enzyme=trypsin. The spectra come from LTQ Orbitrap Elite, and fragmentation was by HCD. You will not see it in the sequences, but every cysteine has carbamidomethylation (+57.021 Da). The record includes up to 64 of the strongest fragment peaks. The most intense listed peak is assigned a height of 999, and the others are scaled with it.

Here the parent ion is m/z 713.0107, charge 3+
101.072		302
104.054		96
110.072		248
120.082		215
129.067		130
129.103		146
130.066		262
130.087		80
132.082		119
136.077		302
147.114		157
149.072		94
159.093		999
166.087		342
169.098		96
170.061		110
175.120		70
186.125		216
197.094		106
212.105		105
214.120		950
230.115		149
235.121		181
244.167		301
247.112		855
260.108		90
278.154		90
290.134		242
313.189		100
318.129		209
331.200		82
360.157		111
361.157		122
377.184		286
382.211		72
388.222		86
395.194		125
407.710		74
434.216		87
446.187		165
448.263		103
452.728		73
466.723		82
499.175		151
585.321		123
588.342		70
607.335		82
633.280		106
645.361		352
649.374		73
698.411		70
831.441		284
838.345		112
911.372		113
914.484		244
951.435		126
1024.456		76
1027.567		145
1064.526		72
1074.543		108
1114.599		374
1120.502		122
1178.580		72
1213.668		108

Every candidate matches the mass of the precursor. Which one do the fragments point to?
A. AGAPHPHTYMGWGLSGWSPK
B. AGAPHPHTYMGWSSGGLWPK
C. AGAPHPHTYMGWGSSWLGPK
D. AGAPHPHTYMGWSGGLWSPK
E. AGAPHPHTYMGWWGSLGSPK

Option E. The counts of b and y ions that match are 9 for A, 8 for B, 8 for C, 9 for D and 12 for E.

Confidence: high, 99%
Assigned peaks: y1 +K (147.114), y2 +P (244.167), y3 +S (331.200), y4 +G (388.222), y6 +SL (588.342), y7 +G (645.361), y8 +W (831.441), y10 +GW (1074.543), b2 +AG (129.067), b5 +APH (434.216), b9(2+) (466.723), b11 +MG (1120.502), y1-H2O (129.103), y1-NH3 (130.087), y3-H2O (313.189), y8-NH3(2+) (407.710), a2 (101.072), imm. M (104.054), imm. H (110.072), imm. Y (136.077), imm. W (159.093)